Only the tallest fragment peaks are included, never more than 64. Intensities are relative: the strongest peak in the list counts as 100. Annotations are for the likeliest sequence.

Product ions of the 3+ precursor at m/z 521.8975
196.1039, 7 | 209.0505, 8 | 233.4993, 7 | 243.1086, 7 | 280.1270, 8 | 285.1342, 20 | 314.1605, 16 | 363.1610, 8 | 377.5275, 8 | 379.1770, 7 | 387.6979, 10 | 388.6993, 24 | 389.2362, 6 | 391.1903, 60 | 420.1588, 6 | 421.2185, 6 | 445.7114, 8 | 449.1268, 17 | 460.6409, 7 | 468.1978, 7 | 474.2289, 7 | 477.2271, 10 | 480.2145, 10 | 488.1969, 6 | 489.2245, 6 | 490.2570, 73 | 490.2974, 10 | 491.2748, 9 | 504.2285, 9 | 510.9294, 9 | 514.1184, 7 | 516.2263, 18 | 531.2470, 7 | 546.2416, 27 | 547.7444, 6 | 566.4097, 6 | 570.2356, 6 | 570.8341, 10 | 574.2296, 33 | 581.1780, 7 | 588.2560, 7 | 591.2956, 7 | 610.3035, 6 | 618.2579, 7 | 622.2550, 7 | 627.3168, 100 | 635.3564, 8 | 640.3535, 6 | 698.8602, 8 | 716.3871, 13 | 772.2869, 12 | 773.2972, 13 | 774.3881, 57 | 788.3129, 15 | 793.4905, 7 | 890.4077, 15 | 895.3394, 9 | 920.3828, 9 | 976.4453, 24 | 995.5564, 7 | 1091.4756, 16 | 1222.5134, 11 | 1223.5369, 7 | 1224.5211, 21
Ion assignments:
ion	m/z
y3	391.1903
y3(2+)	196.1039
y4	490.2570
y5	627.3168
y5(2+)	314.1605
y6	774.3881
y6(2+)	387.6979
y8	976.4453
y9	1091.4756
y9(2+)	546.2416
y10	1222.5134
b2	243.1086
y8-NH3(2+)	480.2145
b5-H2O	570.2356
b7-H2O	772.2869
b11-NH3(2+)	622.2550
parent-NH3(3+)	516.2263
internal-FH	285.1342
Peptide matches:
1. QNVMDSDFHVSER (secure)
Modified residues: none; Matched intensity: 52%; Cleavages seen: 8 of 12; Source protein: Antithrombin-III (LOC113040139, A0A6P6J8N2); Neutral mass: 1562.671 Da; Order not shown by the fragments: Q1-N2, S6-D7, S11-R13

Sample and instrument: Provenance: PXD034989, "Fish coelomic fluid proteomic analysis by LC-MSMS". Proteolytic enzyme: trypsin. Instrument | timsTOF Pro.